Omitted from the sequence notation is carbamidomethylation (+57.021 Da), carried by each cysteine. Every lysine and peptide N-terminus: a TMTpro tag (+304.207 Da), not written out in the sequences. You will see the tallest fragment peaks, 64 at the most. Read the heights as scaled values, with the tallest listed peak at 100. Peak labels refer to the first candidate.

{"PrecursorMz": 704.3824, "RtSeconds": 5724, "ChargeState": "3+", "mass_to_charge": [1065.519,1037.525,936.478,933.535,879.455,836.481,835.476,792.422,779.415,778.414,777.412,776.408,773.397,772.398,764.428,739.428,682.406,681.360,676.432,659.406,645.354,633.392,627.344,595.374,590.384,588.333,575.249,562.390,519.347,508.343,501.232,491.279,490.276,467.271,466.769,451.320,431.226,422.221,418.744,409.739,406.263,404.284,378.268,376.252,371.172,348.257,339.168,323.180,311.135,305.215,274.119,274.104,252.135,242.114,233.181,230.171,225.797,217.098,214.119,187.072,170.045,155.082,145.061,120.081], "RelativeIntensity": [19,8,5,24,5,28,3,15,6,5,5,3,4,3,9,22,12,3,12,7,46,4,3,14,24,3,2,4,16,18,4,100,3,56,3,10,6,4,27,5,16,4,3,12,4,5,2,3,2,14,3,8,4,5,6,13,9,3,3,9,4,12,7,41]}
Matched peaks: imm F at 120.081, SG internal at 145.061, PG internal at 155.082, GE internal at 187.072, PGS internal at 242.114, PPG internal at 252.135, SGE internal at 274.104, whole tag at 305.215, PPGS internal at 339.168, a1 at 348.257, b1 at 376.252, y6-H2O^2 at 409.739, y6^2 at 418.744, y1 at 451.320, y7^2 at 467.271, b2 at 491.279, y2 at 508.343, PGFSGE internal at 575.249, b3 at 588.333, y3 at 595.374, b4-H2O at 627.344, b4 at 645.354, y4 at 682.406, y5 at 739.428, a5 at 764.428, b5 at 792.422, y6 at 836.481, b6 at 879.455, y7 at 933.535, b7 at 936.478, a8 at 1037.525, b8 at 1065.519
Peptide call: ADPGFSGELPPGSSGK
Estimated probability: 0.99
Also possible: none
Formula: C81[13C]14H149N19[15N]4O30; Monoisotopic mass: 2110.1192 Da; Mass error: +2.9 ppm; Share of listed intensity explained: 74%; Backbone bonds with an ion: 15 of 15; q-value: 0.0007; Residues the ladder does not order: none

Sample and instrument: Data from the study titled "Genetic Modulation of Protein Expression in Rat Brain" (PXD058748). Source organism: Rattus norvegicus. Recorded for this sample: material: whole brain. Protease: trypsin. Data were collected with HCD fragmentation on Orbitrap Fusion.